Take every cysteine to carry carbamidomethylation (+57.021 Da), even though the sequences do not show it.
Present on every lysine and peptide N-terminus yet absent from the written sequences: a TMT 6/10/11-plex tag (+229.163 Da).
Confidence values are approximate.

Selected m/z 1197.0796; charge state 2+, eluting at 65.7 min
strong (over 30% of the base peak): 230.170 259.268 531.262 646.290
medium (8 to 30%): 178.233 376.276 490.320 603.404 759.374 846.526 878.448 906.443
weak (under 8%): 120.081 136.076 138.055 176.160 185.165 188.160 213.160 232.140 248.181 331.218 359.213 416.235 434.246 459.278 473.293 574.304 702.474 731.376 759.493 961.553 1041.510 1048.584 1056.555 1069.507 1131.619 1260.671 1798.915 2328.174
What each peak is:
- y1, 376.28
- y2, 490.32
- y3, 603.40
- y4, 702.47
- y5, 759.49
- y6, 846.53
- y7, 961.55
- y8, 1048.58
- b1, 359.21
- b2, 416.24
- b3, 531.26
- b4, 646.29
- b5, 759.37
- b6, 906.44
- b7, 1069.51
- y2-NH3, 473.29
- y9-CH4SO, 1131.62
- y10-CH4SO, 1260.67
- y14-CH4SO, 1798.92
- a1, 331.22
- a5, 731.38
- a6, 878.45
- a7, 1041.51
- internal VI-CO, 185.17
- internal VI, 213.16
- imm. F, 120.08
- imm. Y, 136.08
- cleaved tag, 230.17
Assignment: EGN[Deamidated]DLFYEM[Oxidation]SDSGVINK (secure)
Modifications: deamidation on N3 and oxidation on M9 | Elemental formula: C98[13C]8H163N21[15N]2O37S | Calculated monoisotopic mass: 2392.1510 Da | Mass error: -2.7 ppm | Matched intensity: 64% | Backbone bonds with an ion: 15 of 16 | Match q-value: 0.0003 | Protein match: ATP synthase subunit beta (atpD, P37809) | Residues: 194-210 | Organism: Bacillus subtilis | Measured neutral mass: 2392.145 Da | Order not shown by the fragments: E8-M9

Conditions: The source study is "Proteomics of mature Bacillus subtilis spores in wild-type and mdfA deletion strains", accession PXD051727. Origin (species): Bacillus subtilis PY79. Sample details: strain: PY79; material: mature spores; extract: high pH reversed-phase peptide fraction; fraction: 1. The peptides come from proteins digested with trypsin. Data were collected on Orbitrap Fusion.